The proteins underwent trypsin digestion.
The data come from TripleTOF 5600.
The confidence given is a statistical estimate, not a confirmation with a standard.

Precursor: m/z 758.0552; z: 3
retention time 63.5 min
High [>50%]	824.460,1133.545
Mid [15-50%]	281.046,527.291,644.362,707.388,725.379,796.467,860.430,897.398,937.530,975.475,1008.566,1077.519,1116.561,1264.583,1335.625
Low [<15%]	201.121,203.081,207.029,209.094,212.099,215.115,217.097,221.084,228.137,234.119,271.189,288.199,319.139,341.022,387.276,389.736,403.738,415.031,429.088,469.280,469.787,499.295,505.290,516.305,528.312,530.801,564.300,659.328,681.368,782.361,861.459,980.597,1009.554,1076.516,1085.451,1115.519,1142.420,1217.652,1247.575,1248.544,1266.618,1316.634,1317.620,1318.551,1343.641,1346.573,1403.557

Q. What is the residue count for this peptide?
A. It contains 21 residues.

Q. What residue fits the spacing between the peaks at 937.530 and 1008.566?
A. A gap of 71.036 fits alanine (A), residue mass 71.037.

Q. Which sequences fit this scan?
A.
1. RAEGIPTVIAMGTDTDQEVLR [99%]

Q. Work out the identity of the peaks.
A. 288.199 y2 +LR | 387.276 y3 +V | 516.305 y4 +E | 644.362 y5 +Q | 860.430 y7 +TD | 975.475 y8 +D | 1076.516 y9 +T | 1133.545 y10 +G | 1264.583 y11 +M | 1335.625 y12 +A | 527.291 b5 | 725.379 b7 +PT | 824.460 b8 +V | 937.530 b9 +I | 469.280 b9(2+) | 1008.566 b10 +A | 499.295 y4-NH3 | 1115.519 y10-H2O | 1247.575 y11-NH3 | 1317.620 y12-H2O | 707.388 b7-H2O | 796.467 a8 | 201.121 internal TV

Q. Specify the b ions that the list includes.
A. b5, b7, b8, b9 and b10.

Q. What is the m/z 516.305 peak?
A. m/z 516.305: y4, the last 4 residues (EVLR), charge 1+.